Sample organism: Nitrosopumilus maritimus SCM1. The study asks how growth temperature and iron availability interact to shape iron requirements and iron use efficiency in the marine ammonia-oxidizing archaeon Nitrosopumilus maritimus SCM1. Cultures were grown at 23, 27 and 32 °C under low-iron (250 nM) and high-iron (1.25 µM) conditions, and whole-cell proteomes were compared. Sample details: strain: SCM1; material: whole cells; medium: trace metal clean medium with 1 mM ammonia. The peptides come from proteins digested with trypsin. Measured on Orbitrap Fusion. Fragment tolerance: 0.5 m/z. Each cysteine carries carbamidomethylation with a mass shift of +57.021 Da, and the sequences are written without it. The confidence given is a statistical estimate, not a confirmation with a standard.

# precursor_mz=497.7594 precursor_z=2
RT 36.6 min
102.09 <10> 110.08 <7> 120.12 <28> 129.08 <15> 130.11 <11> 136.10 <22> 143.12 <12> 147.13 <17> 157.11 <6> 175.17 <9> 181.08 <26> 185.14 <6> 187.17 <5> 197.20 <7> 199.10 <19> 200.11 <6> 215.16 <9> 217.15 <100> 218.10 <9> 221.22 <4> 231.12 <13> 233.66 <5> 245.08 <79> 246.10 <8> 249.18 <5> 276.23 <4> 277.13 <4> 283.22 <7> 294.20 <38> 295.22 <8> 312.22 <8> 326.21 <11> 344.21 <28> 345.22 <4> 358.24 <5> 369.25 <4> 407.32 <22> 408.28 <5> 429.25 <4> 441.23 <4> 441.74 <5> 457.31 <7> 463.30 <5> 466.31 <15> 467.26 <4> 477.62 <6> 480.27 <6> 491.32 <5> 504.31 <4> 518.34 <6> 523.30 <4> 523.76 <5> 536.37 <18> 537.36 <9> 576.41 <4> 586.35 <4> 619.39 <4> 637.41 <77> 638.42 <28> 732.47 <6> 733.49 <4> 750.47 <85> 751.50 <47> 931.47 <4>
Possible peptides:
1. DELTELFK (0.99)
Molecular formula: C45H71N9O16
Explained intensity: 62%
Bond coverage: 6 of 7
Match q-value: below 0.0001
Protein match: Tyrosine--tRNA ligase (Nmar_1751, A9A2X0)
Protein positions: 22-29
Species: Nitrosopumilus maritimus
Measured neutral mass: 993.504 Da
Residues whose order the peaks leave open: D1-E2
Fragment assignments:
217.15,a2
750.47,y6
245.08,b2
637.41,y5
751.50,y6 M+1
294.20,y2
120.12,Imm-F
638.42,y5 M+1
407.32,y3
536.37,y4
147.13,y1
129.08,y1-H2O
732.47,y6-H2O
518.34,y4-H2O
358.24,b3
408.28,y3 M+1
276.23,y2-H2O
441.23,b4-H2O
619.39,y5-H2O